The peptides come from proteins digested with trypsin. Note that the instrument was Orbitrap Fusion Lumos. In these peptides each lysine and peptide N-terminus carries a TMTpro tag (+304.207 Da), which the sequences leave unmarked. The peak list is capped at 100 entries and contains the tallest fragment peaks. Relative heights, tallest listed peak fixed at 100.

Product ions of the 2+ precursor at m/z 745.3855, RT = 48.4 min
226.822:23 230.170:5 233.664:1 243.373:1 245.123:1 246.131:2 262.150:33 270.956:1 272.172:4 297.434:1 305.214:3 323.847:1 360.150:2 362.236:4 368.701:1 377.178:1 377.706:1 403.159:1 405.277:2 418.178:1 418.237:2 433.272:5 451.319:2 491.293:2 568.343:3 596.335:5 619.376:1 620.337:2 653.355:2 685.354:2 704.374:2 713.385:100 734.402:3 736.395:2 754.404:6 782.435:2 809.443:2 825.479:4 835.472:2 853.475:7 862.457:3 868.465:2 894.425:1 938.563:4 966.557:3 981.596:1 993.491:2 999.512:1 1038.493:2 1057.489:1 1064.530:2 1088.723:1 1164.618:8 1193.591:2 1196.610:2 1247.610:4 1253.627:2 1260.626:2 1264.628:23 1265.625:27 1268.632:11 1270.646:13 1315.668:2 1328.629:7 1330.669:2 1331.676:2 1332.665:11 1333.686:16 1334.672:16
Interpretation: GAYGTVIM[Oxidation]DSR
Confidence: 99%
Modifications: oxidation on M8
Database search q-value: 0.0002
Order not shown by the fragments: S10-R11
Ion assignments: y2-17 = 245.123 | y2 = 262.150 | cleaved tag = 305.214 | y3-17 = 360.150 | b1 = 362.236 | y3 = 377.178 | a2 = 405.277 | b2 = 433.272 | a3 = 568.343 | b3 = 596.335 | b4 = 653.355 | precursor-64^2 = 713.385 | b5 = 754.404 | a6 = 825.479 | b6-18 = 835.472 | b6 = 853.475 | y8 = 894.425 | a7 = 938.563 | b7 = 966.557 | y9 = 1057.489 | y10-64 = 1064.530 | b9-64 = 1164.618